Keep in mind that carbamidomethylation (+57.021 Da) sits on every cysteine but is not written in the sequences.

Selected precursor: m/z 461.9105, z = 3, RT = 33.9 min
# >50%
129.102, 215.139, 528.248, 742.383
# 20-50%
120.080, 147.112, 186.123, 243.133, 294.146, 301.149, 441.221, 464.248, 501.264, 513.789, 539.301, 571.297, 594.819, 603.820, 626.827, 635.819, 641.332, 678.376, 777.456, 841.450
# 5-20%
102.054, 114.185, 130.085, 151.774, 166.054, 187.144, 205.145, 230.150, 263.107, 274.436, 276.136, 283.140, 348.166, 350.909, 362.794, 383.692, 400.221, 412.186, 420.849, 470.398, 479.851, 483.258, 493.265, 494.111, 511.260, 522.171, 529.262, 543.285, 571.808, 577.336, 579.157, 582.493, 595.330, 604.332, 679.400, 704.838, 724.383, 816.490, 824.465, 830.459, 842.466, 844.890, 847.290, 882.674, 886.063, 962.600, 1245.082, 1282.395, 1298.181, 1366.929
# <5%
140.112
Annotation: {"y1 +K": 147.112, "y2 +M(ox)": 294.146, "y3 +F": 441.221, "y4 +S": 528.248, "y5 +I": 641.332, "y6 +T": 742.383, "y7 +V": 841.450, "y9^2 +GK": 513.789, "y10^2 +D": 571.297, "y11^2 +E": 635.819, "b2 +LE": 243.133, "b5 +DGK": 543.285, "y1-H2O": 129.102, "y1-NH3": 130.085, "y2-CH4SO": 230.150, "y2-H2O": 276.136, "y4-CH4SO": 464.248, "y5-CH4SO": 577.336, "y6-H2O": 724.383, "y10-CH4SO^2": 539.301, "y11-CH4SO^2": 603.820, "y11-H2O^2": 626.827, "a2": 215.139, "internal GK": 186.123, "internal DGK": 301.149, "internal DGKV": 400.221, "imm(E)": 102.054, "imm(F)": 120.080}
Putative IDs:
1. LEDGKVTISFM(ox)K: 0.99
Modified residues: oxidation on M11; Chemical formula: C61H102N14O20S; Precursor error: -1.4 ppm; Bonds covered: 10 of 11; Protein match: Serine/threonine-protein phosphatase 5 (PPP5C, P53041); Residues: 181-192; Neutral mass: 1382.710 Da; Order taken from the database: G4-K5

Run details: The sample is from Homo sapiens. The protease used was trypsin. Fragmentation = HCD.